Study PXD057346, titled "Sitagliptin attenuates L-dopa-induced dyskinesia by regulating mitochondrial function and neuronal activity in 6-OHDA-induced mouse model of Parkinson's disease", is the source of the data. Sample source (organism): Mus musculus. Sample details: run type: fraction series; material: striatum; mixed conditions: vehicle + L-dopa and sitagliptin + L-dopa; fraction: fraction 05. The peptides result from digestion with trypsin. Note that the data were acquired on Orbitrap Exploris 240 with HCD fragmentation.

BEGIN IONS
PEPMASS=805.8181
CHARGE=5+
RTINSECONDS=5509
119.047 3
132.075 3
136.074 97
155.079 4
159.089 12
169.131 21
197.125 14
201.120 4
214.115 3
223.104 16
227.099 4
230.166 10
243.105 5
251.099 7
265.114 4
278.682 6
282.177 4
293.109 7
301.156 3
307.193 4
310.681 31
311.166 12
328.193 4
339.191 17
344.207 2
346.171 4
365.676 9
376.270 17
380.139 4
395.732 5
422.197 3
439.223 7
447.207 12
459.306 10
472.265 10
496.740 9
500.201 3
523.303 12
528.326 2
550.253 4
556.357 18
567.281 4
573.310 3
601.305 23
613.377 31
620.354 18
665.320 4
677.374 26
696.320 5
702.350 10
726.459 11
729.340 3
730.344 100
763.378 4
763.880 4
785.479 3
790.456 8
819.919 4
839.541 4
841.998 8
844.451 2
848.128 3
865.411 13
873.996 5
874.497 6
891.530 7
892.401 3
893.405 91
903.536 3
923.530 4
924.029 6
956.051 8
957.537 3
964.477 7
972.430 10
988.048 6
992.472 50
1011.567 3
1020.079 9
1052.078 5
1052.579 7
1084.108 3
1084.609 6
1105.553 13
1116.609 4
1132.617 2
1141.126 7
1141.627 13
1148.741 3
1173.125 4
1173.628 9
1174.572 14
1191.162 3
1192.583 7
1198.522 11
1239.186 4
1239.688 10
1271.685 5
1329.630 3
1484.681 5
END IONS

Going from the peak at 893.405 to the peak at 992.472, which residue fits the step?
A difference of 99.067 is observed; it matches valine (V), residue mass 99.068.

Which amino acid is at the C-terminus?
Lysine, K.

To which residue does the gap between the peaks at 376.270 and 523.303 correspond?
The difference is 147.033, which corresponds to methionine (M) with oxidation, residue mass 147.035.

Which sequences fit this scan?
[+229.1629]-GGQEEYVLSYEPVNQQEVNYTRPVIILGPM[+15.9949]K[+229.1629]
Confidence: 99%

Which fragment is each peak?
136.07 Imm-Y; 155.08 internal-GP; 169.13 internal-PV-CO; 197.13 internal-PV; 201.12 internal-LS; 214.12 internal-VN; 223.10 internal-SY-CO; 227.10 internal-EP; 230.17 tag ion; 243.11 internal-NQ; 251.10 internal-SY; 265.11 internal-YT; 278.68 y3-CH4SO²⁺; 293.11 internal-EY; 307.19 y4-CH4SO²⁺; 310.68 y3²⁺; 311.17 internal-PVN; 339.19 y4²⁺; 344.21 b2; 376.27 y1; 380.14 internal-SYE; 395.73 y5²⁺; 439.22 internal-PVNQ; 459.31 y2-CH4SO; 472.27 b3; 500.20 internal-NQQE; 523.30 y2; 556.36 y3-CH4SO; 567.28 internal-PVNQQ; 573.31 a4; 601.31 b4; 613.38 y4-CH4SO; 620.35 y3; 677.37 y4; 696.32 internal-PVNQQE; 702.35 a5; 726.46 y5-CH4SO; 730.34 b5; 790.46 y5; 839.54 y6-CH4SO; 842.00 y13-CH4SO²⁺; 865.41 a6; 874.00 y13²⁺; 874.50 y13²⁺ isotope; 891.53 y14-CH4SO²⁺; 893.41 b6; 903.54 y6; 923.53 y14²⁺; 924.03 y14²⁺ isotope; 956.05 y15-CH4SO²⁺; 964.48 a7; 988.05 y15²⁺; 992.47 b7; 1020.08 y16-CH4SO²⁺; 1052.08 y16²⁺; 1052.58 y16²⁺ isotope; 1105.55 b8; 1141.13 y18-CH4SO²⁺; 1141.63 y18-CH4SO²⁺ isotope; 1148.74 y9-CH4SO; 1173.13 y18²⁺; 1173.63 y18²⁺ isotope; 1174.57 b9-H2O; 1192.58 b9; 1484.68 b11

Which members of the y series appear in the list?
y1, y2, y3, y4, y5, y6, y13, y14, y15, y16 and y18.

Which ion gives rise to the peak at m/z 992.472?
It is b7 at m/z 992.472: the first 7 residues (GGQEEYV), charge 1+.

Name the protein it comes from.
Disks large homolog 1 (Dlg1, E9Q9H0), residues 702 to 732.